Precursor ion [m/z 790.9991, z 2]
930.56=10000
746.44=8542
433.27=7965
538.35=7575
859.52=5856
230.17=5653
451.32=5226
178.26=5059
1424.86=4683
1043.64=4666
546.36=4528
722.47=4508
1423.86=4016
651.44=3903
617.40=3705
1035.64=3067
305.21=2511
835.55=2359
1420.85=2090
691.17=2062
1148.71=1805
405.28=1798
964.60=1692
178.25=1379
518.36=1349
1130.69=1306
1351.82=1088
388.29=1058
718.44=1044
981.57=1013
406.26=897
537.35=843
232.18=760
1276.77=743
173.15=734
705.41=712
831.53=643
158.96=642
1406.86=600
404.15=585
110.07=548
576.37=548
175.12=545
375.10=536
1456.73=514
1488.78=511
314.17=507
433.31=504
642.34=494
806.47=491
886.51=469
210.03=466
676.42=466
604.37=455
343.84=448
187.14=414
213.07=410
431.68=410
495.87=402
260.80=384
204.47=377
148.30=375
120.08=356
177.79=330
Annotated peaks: [(305.21, "whole tag"), (314.17, "int(LAE)"), (405.28, "a1"), (433.27, "b1"), (433.31, "y1-H2O"), (451.32, "y1"), (518.36, "a2"), (538.35, "y2"), (546.36, "b2"), (617.40, "b3"), (651.44, "y3"), (718.44, "a4"), (722.47, "y4"), (746.44, "b4"), (831.53, "a5"), (835.55, "y5"), (859.52, "b5"), (930.56, "b6"), (964.60, "y6"), (1035.64, "y7"), (1043.64, "b7"), (1148.71, "y8")]
Proposed peptide: [+304.2071]-QLAELAISK[+304.2071]
Certainty: very high, 99%
Mods: a TMTpro tag on the N-terminus and a TMTpro tag on K9
Calculated monoisotopic mass: 1579.9794 Da
Precursor mass error: +2.7 ppm
Intensity explained: 65%
Organism: Mus musculus
Neutral mass: 1579.984 Da

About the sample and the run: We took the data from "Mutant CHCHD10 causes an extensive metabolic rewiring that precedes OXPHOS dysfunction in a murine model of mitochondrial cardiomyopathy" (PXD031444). Species: Mus musculus. Conditions of this sample: material: heart. Digestion protease: trypsin. Spectra from Orbitrap Fusion Lumos, fragmentation method HCD.